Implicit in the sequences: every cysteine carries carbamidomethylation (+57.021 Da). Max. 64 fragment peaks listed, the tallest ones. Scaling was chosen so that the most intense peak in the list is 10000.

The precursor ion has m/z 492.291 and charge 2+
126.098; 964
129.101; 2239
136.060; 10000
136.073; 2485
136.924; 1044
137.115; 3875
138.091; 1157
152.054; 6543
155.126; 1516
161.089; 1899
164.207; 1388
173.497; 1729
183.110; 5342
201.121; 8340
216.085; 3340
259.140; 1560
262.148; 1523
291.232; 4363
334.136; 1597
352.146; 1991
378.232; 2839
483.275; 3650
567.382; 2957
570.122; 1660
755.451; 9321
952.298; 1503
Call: EVSTYIK[Label:13C(6)15N(2)]K[Label:13C(6)15N(2)]
How sure: 99%
Modified residues: a heavy SILAC label on K7 and a heavy SILAC label on K8
Chemical formula: C32[13C]12H74N6[15N]4O14
Calculated monoisotopic mass: 982.5670 Da
Explained intensity: 51%
Precursor neutral mass: 982.567 Da
Peak identities:
* 155.126 = y1 +K[Label:13C(6)15N(2)]
* 291.232 = y2 +K[Label:13C(6)15N(2)]
* 567.382 = y4 +YI
* 755.451 = y6 +ST
* 378.232 = y6++
* 137.115 = y1-H2O
* 201.121 = a2
* 483.275 = precursor-H2O++
* 334.136 = STY-H2O internal
* 352.146 = STY internal
* 136.073 = Y immonium

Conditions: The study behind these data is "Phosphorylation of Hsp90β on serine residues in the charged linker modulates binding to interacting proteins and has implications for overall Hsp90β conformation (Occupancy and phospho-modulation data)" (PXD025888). Species sampled: Homo sapiens. Instrument = Orbitrap Fusion.